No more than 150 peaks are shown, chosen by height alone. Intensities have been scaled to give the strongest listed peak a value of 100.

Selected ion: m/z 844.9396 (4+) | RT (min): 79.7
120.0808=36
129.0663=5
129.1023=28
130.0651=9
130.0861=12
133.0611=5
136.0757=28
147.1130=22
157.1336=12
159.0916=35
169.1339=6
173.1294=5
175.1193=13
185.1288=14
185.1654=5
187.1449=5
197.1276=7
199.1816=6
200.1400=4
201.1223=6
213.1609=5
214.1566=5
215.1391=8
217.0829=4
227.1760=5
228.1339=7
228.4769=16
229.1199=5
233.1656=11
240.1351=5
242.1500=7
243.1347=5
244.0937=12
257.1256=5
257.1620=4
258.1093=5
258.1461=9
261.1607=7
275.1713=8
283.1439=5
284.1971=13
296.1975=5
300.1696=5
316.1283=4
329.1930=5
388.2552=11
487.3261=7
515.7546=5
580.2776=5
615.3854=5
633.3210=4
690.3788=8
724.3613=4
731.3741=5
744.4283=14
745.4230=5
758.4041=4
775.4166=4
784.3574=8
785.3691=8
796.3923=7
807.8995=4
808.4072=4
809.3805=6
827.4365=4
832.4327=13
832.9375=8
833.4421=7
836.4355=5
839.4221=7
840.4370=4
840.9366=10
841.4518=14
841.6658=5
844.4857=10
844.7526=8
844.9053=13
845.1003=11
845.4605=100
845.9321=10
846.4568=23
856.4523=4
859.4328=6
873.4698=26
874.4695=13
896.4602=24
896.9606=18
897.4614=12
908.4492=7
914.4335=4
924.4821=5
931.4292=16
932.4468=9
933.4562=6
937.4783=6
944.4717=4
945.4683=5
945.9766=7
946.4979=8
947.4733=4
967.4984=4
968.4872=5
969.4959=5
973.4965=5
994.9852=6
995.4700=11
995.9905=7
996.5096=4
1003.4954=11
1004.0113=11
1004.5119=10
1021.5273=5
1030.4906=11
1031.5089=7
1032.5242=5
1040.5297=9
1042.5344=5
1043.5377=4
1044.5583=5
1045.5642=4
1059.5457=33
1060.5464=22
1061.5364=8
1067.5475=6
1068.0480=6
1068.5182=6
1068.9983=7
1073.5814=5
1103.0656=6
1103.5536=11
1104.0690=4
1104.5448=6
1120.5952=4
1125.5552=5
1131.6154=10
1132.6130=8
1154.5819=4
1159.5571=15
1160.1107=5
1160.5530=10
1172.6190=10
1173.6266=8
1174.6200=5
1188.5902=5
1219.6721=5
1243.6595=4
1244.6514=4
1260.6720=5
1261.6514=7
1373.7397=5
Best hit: LFDEKYKPVVLTDDQVDQALWEEQVLQK
Confidence: 99%
Alternatives: nothing close
Modifications: none
Precursor mass error: +1.6 ppm
Backbone bonds with an ion: 20 of 27
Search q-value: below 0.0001
Source protein: Mitochondrial import inner membrane translocase subunit Tim29 (TIMM29, Q9BSF4)
Order not fixed by the main ion series: L1-F2, D3-K5, L11-D14, V16-D17
Peak labels: Imm-F at 120.0808, y1-H2O+ at 129.1023, y1-NH3+ at 130.0861, Imm-Y at 136.0757, y1+ at 147.1130, internal AL-CO at 157.1336, Imm-W at 159.0916, internal PV-CO at 169.1339, internal AL at 185.1288, internal VL-CO at 185.1654, internal LT-CO at 187.1449, internal PV at 197.1276, internal QV-CO at 200.1400, internal VL at 213.1609, internal LQ-CO at 214.1566, internal LT at 215.1391, internal TD at 217.0829, internal QV at 228.1339, a2+ at 233.1656, internal LQ at 242.1500, internal DQ at 244.0937, y2-H2O+ at 257.1620, internal EQ at 258.1093, y2-NH3+ at 258.1461, b2+ at 261.1607, y2+ at 275.1713, internal PVV at 296.1975, internal LW at 300.1696, internal WE at 316.1283, y3+ at 388.2552, y4+ at 487.3261, y5+ at 615.3854, b5+ at 633.3210, y6+ at 744.4283, b6+ at 796.3923, b14++ at 832.4327, b14++ isotope at 832.9375, b14++ 2nd isotope at 833.4421, precursor-H2O++++ at 840.4370, y7-NH3+ at 856.4523, y7+ at 873.4698, y7+ isotope at 874.4695, b15++ at 896.4602, b15++ isotope at 896.9606, b15++ 2nd isotope at 897.4614, b7+ at 924.4821, b16-NH3++ at 937.4783, b17-NH3++ at 994.9852, b17++ at 1003.4954, b8+ at 1021.5273, y8-NH3+ at 1042.5344, y8-NH3+ isotope at 1043.5377, y8+ at 1059.5457, y8+ isotope at 1060.5464, b18++ at 1067.5475, b18++ isotope at 1068.0480, b19++ at 1103.0656, b9+ at 1120.5952, y9+ at 1172.6190, y9+ isotope at 1173.6266, y9+ 2nd isotope at 1174.6200, b10+ at 1219.6721, y10+ at 1243.6595

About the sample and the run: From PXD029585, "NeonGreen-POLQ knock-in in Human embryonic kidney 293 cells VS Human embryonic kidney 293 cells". Source organism: Homo sapiens. Experimental condition: strain: HEK-293T; material: nuclear extract; extract: mNeonGreen-Trap immunoprecipitation. Proteolysis: trypsin. Acquired on Orbitrap Exploris 480 with HCD.